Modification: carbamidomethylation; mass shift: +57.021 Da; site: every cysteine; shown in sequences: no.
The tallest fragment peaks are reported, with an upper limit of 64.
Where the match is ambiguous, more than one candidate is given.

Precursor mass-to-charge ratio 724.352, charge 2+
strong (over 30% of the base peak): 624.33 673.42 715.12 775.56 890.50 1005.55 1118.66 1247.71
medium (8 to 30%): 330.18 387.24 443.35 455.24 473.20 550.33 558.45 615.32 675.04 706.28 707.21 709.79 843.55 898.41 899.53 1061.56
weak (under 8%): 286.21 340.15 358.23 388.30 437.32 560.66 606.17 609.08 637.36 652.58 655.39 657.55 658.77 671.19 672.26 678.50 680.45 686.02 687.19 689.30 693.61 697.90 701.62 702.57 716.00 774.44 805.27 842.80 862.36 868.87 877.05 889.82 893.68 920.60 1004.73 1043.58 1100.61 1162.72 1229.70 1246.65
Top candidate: TVELDDPQYTTR(+10) [0.99]
Modified residues: a heavy SILAC label on R12; Molecular formula: C55[13C]6H96N12[15N]4O24; Calculated monoisotopic mass: 1446.6866 Da; Share of listed intensity explained: 67%; Bond coverage: 9 of 11; Species: Staphylococcus aureus; Measured neutral mass: 1446.689 Da
Fragment matches:
286.21 → y2
330.18 → b3
387.24 → y3
443.35 → b4
550.33 → y4
558.45 → b5
624.33 → y10^2
655.39 → b6-18
673.42 → b6
678.50 → y5
715.12 → p-18^2
775.56 → y6
890.50 → y7
898.41 → b8
1005.55 → y8
1043.58 → b9-18
1061.56 → b9
1100.61 → y9-18
1118.66 → y9
1162.72 → b10
1229.70 → y10-18
1246.65 → b11-17
1247.71 → y10

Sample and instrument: Sample species: Staphylococcus aureus subsp. aureus str. Newman. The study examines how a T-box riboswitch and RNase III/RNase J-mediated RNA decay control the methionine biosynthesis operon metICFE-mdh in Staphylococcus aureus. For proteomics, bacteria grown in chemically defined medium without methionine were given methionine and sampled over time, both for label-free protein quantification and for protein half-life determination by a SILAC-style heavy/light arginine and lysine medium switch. Proteins were cut into peptides with trypsin. Fragmented using CID. Fragment masses are of low resolution, good to about 0.5 m/z.